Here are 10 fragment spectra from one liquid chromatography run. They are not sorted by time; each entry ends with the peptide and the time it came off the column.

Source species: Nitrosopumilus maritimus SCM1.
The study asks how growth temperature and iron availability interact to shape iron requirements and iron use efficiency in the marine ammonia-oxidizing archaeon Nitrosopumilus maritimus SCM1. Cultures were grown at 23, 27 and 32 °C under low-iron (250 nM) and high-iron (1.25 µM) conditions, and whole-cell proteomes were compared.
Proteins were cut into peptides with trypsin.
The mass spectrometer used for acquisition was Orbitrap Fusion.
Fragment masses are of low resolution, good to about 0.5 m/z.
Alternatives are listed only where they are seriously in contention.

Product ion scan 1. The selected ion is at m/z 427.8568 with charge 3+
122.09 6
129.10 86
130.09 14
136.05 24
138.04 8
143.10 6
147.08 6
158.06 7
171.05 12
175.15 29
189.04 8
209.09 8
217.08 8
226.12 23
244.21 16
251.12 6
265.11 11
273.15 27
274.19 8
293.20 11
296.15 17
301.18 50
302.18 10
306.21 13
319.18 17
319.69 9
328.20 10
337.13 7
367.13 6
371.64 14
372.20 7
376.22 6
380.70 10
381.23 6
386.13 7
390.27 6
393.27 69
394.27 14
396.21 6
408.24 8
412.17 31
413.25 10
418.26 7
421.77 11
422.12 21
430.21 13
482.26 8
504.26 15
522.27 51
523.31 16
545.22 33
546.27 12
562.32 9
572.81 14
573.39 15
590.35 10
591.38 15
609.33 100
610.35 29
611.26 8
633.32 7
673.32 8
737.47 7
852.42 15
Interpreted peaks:
- y1 +R, 175.15
- y2 +M, 306.21
- y3 +S, 393.27
- y4 +E, 522.27
- y5 +S, 609.33
- y6 +K, 737.47
- y7 +D, 852.42
- y9^2 +YE, 572.81
- b2 +HY, 301.18
- b3 +E, 430.21
- b4 +D, 545.22
- b5 +K, 673.32
- b5^2, 337.13
- b6^2 +S, 380.70
- y1-NH3, 158.06
- y3-NH3, 376.22
- y4-H2O, 504.26
- y8-H2O^2, 482.26
- b3-H2O, 412.17
- a2 or b4^2, 273.15
- b5-H2O^2 or y8^3, 328.20
- p-H2O^3, 422.12
- immonium Y, 136.05
- y3 isotope, 394.27
- b3-H2O isotope, 413.25
- y4 isotope, 523.31
- b4 isotope, 546.27
- y5 isotope, 610.35
Shortlist: {"HYEDKSESMR": "very high"}
RT (min): 4.7

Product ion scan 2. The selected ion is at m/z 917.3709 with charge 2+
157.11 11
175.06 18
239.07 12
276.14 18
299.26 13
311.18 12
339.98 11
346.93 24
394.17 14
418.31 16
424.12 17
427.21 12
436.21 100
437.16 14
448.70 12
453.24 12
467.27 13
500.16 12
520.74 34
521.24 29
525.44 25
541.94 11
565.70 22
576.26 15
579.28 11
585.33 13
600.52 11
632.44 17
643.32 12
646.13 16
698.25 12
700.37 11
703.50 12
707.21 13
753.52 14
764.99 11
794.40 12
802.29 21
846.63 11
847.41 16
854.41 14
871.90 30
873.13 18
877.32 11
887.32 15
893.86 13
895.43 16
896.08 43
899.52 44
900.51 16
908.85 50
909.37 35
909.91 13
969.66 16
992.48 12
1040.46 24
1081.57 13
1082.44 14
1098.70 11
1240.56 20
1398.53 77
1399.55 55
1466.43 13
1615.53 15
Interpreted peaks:
- y1 +R, 175.06
- y2 +T, 276.14
- y3 +C(cam), 436.21
- y5 +FD, 698.25
- y8 +GRE, 1040.46
- y8^2, 520.74
- b7, 794.40
- b12, 1398.53
- y1-H2O, 157.11
- y3 isotope, 437.16
- b12 isotope, 1399.55
Shortlist: {"VC(cam)SAC(cam)TDGREFDC(cam)TR": "very high"}
RT (min): 7.9

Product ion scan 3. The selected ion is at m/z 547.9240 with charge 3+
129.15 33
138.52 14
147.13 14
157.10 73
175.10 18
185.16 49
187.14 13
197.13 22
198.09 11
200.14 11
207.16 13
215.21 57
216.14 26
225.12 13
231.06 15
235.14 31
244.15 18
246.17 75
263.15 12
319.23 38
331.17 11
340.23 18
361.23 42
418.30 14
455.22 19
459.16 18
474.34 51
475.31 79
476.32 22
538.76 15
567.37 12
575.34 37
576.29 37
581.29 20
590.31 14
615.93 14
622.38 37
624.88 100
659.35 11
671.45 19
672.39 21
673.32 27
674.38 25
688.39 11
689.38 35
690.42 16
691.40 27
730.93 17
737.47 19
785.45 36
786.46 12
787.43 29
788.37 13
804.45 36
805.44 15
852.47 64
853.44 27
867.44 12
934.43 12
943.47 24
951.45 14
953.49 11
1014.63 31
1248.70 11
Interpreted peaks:
- y1 +R, 175.10
- y2 +A, 246.17
- y3 +D, 361.23
- y4 +I, 474.34
- y5 +T, 575.34
- y6 +N, 689.38
- y7 +D, 804.45
- y8 +F, 951.45
- b3 +SKD, 331.17
- b5 +GA, 459.16
- b6 +M, 590.31
- b7 +T, 691.40
- b9 +FD, 953.49
- y1-H2O, 157.10
- y6-H2O, 671.45
- y6-NH3, 672.39
- y7-NH3, 787.43
- y8-NH3, 934.43
- b7-H2O, 673.32
- y6 isotope, 690.42
- y7-NH3 isotope, 788.37
- y7 isotope, 805.44
Shortlist: {"SKDGAMTFDNTIDAR": "very high"}
RT (min): 17.8

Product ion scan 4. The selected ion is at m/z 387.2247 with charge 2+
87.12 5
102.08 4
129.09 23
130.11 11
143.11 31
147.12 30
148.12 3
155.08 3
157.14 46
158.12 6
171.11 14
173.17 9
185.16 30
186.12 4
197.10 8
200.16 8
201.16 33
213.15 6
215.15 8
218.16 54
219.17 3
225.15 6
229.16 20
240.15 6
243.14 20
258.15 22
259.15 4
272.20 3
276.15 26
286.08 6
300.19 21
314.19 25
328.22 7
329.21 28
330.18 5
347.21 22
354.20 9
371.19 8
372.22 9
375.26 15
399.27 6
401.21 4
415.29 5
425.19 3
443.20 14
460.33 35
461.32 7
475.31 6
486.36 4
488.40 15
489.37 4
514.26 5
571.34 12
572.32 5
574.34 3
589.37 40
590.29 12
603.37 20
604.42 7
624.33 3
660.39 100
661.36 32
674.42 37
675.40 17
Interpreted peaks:
- y1 +K, 147.12
- y2 +A, 218.16
- y3 +E, 347.21
- y4 +L, 460.33
- y5 +E, 589.37
- y6 +A, 660.39
- b2 +IA, 185.16
- b3 +E, 314.19
- y1-H2O, 129.09
- y2-H2O, 200.16
- y2-NH3, 201.16
- y3-H2O, 329.21
- y5-H2O, 571.34
- a2, 157.14
- a4, 399.27
- y4 isotope, 461.32
- y5 isotope, 590.29
- y6 isotope, 661.36
Shortlist: {"IAELEAK": "very high"}
RT (min): 7.6

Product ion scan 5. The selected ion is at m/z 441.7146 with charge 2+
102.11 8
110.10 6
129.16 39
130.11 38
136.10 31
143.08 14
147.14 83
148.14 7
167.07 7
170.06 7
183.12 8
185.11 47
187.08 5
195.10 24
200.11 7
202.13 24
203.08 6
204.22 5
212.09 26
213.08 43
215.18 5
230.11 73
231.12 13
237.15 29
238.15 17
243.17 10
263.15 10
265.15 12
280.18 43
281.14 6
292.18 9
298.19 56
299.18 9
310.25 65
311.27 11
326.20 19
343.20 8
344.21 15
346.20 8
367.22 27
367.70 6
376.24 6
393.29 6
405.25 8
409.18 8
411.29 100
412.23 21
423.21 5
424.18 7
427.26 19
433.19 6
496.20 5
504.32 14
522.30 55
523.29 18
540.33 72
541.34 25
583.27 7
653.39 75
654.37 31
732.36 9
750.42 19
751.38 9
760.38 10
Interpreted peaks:
- y1 +K, 147.14
- y2 +Y, 310.25
- y3 +T, 411.29
- y4 +E, 540.33
- y5 +L, 653.39
- b2 +DN, 230.11
- b3 +L, 343.20
- y1-H2O, 129.16
- y2-H2O, 292.18
- y3-H2O, 393.29
- y6-NH3, 750.42
- b2-H2O, 212.09
- b2-NH3, 213.08
- b3-NH3, 326.20
- a2, 202.13
- immonium Y, 136.10
- y3 isotope, 412.23
- y4 isotope, 541.34
- y5 isotope, 654.37
- y6-NH3 isotope, 751.38
Shortlist: {"DNLETYK": "very high"}
RT (min): 7.5

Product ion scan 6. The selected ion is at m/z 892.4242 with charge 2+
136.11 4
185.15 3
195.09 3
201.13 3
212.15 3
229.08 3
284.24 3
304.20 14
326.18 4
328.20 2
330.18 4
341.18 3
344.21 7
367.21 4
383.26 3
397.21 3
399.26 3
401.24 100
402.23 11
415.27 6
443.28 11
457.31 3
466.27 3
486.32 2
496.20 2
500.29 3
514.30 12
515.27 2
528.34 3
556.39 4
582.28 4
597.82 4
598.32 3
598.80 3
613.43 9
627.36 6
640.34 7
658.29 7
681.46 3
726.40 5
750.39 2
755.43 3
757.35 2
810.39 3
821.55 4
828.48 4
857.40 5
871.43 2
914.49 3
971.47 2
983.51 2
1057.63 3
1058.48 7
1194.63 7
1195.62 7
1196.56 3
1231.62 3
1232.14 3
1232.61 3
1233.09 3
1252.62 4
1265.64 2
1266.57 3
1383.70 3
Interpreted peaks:
- y3 +PMG, 304.20
- y4 +P, 401.24
- y10, 857.40
- y11 +G, 914.49
- y12 +G, 971.47
- y13 +S, 1058.48
- b2 +ID, 229.08
- b3 +D, 344.21
- b4 +V, 443.28
- b5 +I, 556.39
- b6 +A, 627.36
- b7 +V, 726.40
- b14, 1195.62
- b15 +G, 1252.62
- b16 +M, 1383.70
- y4-H2O, 383.26
- y5-H2O, 514.30
- b3-H2O, 326.18
- a2, 201.13
- a4, 415.27
- a5, 528.34
- y4 isotope, 402.23
- b14 isotope, 1196.56
Shortlist: {"IDDVIAVSGGPGGGGMPPMG": "very high"}
RT (min): 34.3

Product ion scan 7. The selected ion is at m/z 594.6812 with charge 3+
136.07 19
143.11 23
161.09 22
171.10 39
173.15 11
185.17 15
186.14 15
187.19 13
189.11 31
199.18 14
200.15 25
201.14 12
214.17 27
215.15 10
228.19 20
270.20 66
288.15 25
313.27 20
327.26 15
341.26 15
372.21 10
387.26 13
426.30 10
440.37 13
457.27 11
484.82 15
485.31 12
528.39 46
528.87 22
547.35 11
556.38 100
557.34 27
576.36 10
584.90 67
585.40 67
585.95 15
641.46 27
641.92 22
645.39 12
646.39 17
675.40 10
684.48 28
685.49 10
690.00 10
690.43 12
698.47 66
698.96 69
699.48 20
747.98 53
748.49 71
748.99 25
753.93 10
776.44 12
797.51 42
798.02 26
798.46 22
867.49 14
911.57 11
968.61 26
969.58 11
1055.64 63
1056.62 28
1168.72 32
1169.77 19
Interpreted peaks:
- y3^2 +LGR, 173.15
- y5 +PN, 556.38
- y6 +K, 684.48
- y7 +L, 797.51
- y8 +N, 911.57
- y9 +G, 968.61
- y10 +S, 1055.64
- y10^2, 528.39
- y11 +L, 1168.72
- y11^2, 584.90
- y12^2 +I, 641.46
- y13^2 +N, 698.47
- y14^2 +V, 747.98
- b2 +ST, 189.11
- b3 +V, 288.15
- b4 +V, 387.26
- b15^2, 776.44
- y2-H2O, 214.17
- y3-H2O, 327.26
- b2-H2O, 171.10
- b3-H2O, 270.20
- a2, 161.09
- y5 isotope, 557.34
- y6 isotope, 685.49
- y9 isotope, 969.58
- y10 isotope, 1056.62
- y11 isotope, 1169.77
Shortlist: {"STVVNILSGNLKPNLGR": "very high"}
RT (min): 33.9

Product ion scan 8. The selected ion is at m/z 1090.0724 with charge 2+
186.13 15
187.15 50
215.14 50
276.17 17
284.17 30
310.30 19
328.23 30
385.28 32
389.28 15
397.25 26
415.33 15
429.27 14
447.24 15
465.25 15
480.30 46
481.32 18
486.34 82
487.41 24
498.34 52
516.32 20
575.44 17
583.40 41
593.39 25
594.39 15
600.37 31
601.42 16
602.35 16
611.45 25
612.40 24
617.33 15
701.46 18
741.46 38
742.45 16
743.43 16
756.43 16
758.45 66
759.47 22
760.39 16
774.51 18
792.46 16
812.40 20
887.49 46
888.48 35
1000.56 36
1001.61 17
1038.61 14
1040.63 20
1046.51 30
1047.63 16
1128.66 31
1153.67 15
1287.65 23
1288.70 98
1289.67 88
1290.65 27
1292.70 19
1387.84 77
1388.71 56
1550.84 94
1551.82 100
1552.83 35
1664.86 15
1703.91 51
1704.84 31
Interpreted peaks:
- y2 +EK, 276.17
- y3 +I, 389.28
- y4 +P, 486.34
- y5 +N, 600.37
- y6 +T, 701.46
- y7 +G, 758.45
- y8 +E, 887.49
- y9 +I, 1000.56
- y10 +Q, 1128.66
- y11 +C(cam), 1288.70
- y12 +V, 1387.84
- y13 +Y, 1550.84
- b2 +TI, 215.14
- b3 +L, 328.23
- b4 +S, 415.33
- b5 +T, 516.32
- b7 +IY, 792.46
- b11, 1292.70
- y5-NH3, 583.40
- y7-NH3, 741.46
- b3-H2O, 310.30
- b4-H2O, 397.25
- b5-H2O, 498.34
- b6-H2O, 611.45
- b7-H2O, 774.51
- a2, 187.15
- y4 isotope, 487.41
- y7-NH3 isotope, 742.45
- y7 isotope, 759.47
- y9 isotope, 1001.61
- y11 isotope, 1289.67
- y12 isotope, 1388.71
Shortlist: {"TILSTIYVC(cam)QIEGTNPIEK": "very high"}
RT (min): 40.9

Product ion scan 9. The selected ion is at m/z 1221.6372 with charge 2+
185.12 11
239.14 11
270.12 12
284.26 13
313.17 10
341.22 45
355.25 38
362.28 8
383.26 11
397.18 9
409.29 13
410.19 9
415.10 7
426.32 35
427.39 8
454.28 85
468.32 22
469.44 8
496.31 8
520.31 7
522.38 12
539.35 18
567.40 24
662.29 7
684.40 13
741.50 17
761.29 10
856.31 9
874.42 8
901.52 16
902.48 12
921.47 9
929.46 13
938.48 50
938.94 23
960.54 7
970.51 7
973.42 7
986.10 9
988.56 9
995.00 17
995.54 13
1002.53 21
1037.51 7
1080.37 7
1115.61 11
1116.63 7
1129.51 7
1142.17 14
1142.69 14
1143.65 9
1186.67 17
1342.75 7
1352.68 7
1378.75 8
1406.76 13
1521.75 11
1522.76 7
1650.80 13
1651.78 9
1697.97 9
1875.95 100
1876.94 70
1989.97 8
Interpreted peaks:
- y6, 684.40
- y7 +G, 741.50
- y8 +C(cam), 901.52
- y9 +T, 1002.53
- y10 +L, 1115.61
- y11 +A, 1186.67
- y13 +GY, 1406.76
- y14 +D, 1521.75
- y14^2, 761.29
- y15 +E, 1650.80
- y17 +PQ, 1875.95
- y17^2, 938.48
- y18^2 +I, 995.00
- y20^2 +GI, 1080.37
- y21^2 +V, 1129.51
- b2 +LA, 185.12
- b3 +V, 284.26
- b4 +G, 341.22
- b5 +I, 454.28
- b6 +I, 567.40
- b9 +PQE, 921.47
- y17-H2O^2, 929.46
- y18-H2O^2, 986.10
- a4, 313.17
- a5, 426.32
- a6, 539.35
- y10 isotope, 1116.63
- y14 isotope, 1522.76
- y15 isotope, 1651.78
- y17 isotope, 1876.94
Shortlist: {"LAVGIIPQEDGYALTC(cam)GPPETIK": "very high"}
RT (min): 38.8

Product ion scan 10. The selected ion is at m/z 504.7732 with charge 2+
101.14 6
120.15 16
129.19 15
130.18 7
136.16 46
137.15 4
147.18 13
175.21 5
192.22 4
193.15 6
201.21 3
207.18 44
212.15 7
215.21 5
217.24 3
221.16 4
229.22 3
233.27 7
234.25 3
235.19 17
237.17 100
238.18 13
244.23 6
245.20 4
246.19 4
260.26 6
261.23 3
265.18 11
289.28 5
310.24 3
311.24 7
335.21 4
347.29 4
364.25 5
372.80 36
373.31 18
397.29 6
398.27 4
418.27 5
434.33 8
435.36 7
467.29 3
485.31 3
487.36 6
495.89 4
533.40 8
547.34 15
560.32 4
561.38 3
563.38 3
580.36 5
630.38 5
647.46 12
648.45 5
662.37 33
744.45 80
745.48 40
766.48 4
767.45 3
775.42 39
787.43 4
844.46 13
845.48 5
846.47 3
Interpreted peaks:
- y1 +K, 147.18
- y2 +L, 260.26
- y3 +S, 347.29
- y4 +S, 434.33
- y5 +V, 533.40
- y6 +N, 647.46
- y7 +P, 744.45
- y7^2, 372.80
- b2 +TY, 265.18
- b6, 662.37
- y1-H2O, 129.19
- y6-NH3, 630.38
- b8-H2O, 844.46
- a2, 237.17
- a5, 547.34
- immonium Y, 136.16
- y6 isotope, 648.45
- y7 isotope, 745.48
Shortlist: {"TYPNVSSLK": "very high"}
RT (min): 15.1